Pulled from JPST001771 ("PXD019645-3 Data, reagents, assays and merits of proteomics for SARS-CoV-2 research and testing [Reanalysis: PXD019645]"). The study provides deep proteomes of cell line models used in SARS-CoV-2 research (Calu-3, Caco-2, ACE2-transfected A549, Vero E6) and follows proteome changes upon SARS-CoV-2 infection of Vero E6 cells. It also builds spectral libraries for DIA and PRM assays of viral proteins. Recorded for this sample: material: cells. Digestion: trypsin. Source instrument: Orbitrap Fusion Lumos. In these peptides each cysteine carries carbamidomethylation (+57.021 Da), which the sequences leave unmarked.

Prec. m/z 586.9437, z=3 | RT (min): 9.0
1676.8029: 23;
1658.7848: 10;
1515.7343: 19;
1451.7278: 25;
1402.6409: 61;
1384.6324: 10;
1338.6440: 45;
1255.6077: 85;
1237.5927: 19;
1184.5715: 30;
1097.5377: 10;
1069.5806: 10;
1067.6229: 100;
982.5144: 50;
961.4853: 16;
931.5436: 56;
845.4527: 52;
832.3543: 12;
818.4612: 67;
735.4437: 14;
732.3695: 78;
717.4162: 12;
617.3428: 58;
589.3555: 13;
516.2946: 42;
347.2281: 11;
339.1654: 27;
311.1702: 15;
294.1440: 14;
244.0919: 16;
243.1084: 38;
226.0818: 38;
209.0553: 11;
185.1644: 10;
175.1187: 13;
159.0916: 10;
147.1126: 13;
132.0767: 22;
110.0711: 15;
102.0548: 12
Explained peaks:
1255.6077 → y11
732.3695 → y6
1402.6409 → y12
617.3428 → y5
845.4527 → y7
982.5144 → y8
1338.6440 → y12-CH4SO
516.2946 → y4
226.0818 → b2-H2O
1184.5715 → y10
339.1654 → b3-H2O
1451.7278 → y13-CH4SO
1515.7343 → y13
1237.5927 → y11-H2O
244.0919 → b2
110.0711 → immonium H
175.1187 → y1
102.0548 → a1
1097.5377 → y9
1384.6324 → y12-H2O
Best match: ENLM(ox)ASDHLDTPMLR
Conf.: secure
Mods: oxidation on M4
Monoisotopic mass: 1757.8077 Da
Mass error: +0.9 ppm
Intensity explained: 60%
Bonds covered: 11 of 14
Precursor neutral mass: 1757.809 Da
Stretches of unproven order: E1-N2, P12-L14